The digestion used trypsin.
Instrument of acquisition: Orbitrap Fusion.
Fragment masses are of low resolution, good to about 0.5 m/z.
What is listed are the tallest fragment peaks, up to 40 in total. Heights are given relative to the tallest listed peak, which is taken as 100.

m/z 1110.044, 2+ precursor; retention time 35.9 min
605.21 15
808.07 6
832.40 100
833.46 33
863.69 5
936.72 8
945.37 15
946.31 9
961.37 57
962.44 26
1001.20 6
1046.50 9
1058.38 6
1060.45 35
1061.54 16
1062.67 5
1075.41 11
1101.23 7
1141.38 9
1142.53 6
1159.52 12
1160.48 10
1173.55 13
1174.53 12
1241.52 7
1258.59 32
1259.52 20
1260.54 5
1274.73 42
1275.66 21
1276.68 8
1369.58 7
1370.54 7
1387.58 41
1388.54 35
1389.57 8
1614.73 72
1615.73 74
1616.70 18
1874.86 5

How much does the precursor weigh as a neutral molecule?
2218.073 Da [(m/z − 1.00728) × 2].

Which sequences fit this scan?
FAEEQPGWTIVEPNFEGIR
Confidence: high
Lower-ranked matches: none in contention

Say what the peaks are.
605.21,b5
808.07,y14²⁺
832.40,y7
833.46,y7 iso1
936.72,y16²⁺
945.37,b8
946.31,b8 iso1
961.37,y8
962.44,y8 iso1
1001.20,y17²⁺
1046.50,b9
1060.45,y9
1061.54,y9 iso1
1101.23,precursor-H2O²⁺
1141.38,b10-H2O
1159.52,b10
1160.48,b10 iso1
1173.55,y10
1174.53,y10 iso1
1241.52,b11-NH3
1258.59,b11
1259.52,b11 iso1
1274.73,y11
1275.66,y11 iso1
1369.58,b12-H2O
1370.54,b12-NH3
1387.58,b12
1388.54,b12 iso1
1614.73,y14
1615.73,y14 iso1
1874.86,b16